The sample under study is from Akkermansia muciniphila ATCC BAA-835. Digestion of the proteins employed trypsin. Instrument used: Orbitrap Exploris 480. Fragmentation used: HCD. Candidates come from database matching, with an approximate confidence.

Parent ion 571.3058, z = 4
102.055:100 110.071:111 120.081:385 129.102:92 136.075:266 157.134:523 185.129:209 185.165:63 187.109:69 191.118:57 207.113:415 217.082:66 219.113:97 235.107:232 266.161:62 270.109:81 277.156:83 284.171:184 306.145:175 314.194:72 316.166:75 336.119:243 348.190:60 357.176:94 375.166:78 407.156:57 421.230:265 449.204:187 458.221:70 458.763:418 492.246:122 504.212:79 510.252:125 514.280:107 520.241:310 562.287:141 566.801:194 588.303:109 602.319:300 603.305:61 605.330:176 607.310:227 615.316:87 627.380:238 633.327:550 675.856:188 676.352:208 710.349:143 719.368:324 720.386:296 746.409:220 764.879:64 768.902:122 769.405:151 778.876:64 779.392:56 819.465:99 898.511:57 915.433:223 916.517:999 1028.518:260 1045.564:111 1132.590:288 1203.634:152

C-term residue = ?
Lysine, written K.

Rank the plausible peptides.
ALGDYLIVSFASEPVLWHHK (99%)

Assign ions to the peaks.
imm. E (102.055), imm. H (110.071), imm. F (120.081), y1-18 (129.102), imm. Y (136.075), a2 (157.134), b2 (185.129), internal-VS (187.109), internal-FA-28 (191.118), internal-SF-28 (207.113), internal-SE (217.082), internal-FA (219.113), internal-SF (235.107), y2-18 (266.161), internal-YL (277.156), y2 (284.171), internal-SFA (306.145), internal-GDY (336.119), b4 (357.176), y3 (421.230), internal-LGDY (449.204), y7^2 (458.763), a5 (492.246), y8-18^2 (514.280), b5 (520.241), y9^2 (566.801), y10^2 (602.319), a6 (605.330), y4 (607.310), b6-18 (615.316), b6 (633.327), y11^2 (675.856), y11^2+i (676.352), y12^2 (719.368), y5 (720.386), b7 (746.409), y13^2 (768.902), y13^2+i (769.405), y6 (819.465), y7 (916.517), y8-17 (1028.518), y8 (1045.564), y9 (1132.590), y10 (1203.634)

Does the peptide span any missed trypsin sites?
None present.

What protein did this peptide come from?
Cytidyltransferase-related domain protein (Amuc_1591, B2ULM4), residues 26 to 45.